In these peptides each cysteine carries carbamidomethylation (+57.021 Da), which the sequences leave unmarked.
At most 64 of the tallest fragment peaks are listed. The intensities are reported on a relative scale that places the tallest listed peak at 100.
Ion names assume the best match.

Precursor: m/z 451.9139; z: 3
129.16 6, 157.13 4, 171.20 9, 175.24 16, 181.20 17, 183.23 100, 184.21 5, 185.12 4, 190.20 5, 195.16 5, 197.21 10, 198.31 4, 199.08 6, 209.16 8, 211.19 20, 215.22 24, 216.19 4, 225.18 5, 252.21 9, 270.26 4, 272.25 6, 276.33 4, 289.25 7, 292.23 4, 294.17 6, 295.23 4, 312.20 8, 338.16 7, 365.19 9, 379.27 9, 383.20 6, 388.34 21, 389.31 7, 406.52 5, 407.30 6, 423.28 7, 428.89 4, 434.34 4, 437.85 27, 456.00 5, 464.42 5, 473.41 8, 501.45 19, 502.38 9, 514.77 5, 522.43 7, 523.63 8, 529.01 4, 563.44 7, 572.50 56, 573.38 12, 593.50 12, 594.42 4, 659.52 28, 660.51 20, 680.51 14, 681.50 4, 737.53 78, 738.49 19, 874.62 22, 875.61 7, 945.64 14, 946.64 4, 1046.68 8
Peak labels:
| m/z | ion |
|---|---|
| 175.24 | y1 |
| 183.23 | a2 |
| 211.19 | b2 |
| 276.33 | y2 |
| 423.28 | y3 |
| 428.89 | y8-H2O²⁺ |
| 437.85 | y8²⁺ |
| 473.41 | y9²⁺ |
| 522.43 | y4 |
| 563.44 | y11-H2O²⁺ |
| 572.50 | y11²⁺ |
| 593.50 | y5 |
| 594.42 | y5 isotope |
| 680.51 | y6 |
| 681.50 | y6 isotope |
| 737.53 | y7 |
| 738.49 | y7 isotope |
| 874.62 | y8 |
| 875.61 | y8 isotope |
| 945.64 | y9 |
| 946.64 | y9 isotope |
| 1046.68 | y10 |
Sequence: PLPTAHGSAVFTR (99%)
Modified residues: none
Elemental formula: C61H96N18O17
Calculated monoisotopic mass: 1352.7201 Da
Precursor error: -0.2 ppm
Share of listed intensity explained: 56%
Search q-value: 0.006
Taxon: Deinococcus radiodurans
Observed mass: 1352.720 Da
Residues whose order the peaks leave open: P1-L2

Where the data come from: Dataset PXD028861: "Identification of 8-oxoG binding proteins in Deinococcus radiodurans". Species: Deinococcus radiodurans R1 = ATCC 13939 = DSM 20539. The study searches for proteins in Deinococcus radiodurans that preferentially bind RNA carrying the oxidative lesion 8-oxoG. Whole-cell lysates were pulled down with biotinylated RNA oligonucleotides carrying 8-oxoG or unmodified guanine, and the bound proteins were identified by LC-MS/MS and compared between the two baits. Recorded for this sample: strain: R1 (ATCC 13939); material: whole-cell lysate; genotype: wild type; treatment: 8-oxoG-modified RNA bait; medium: TGY; time: harvested at OD600 0.8; extract: RNA affinity pull-down eluate. The digesting enzyme was trypsin. Fragmentation method: HCD. The fragment scans are low resolution (about ±0.5 m/z).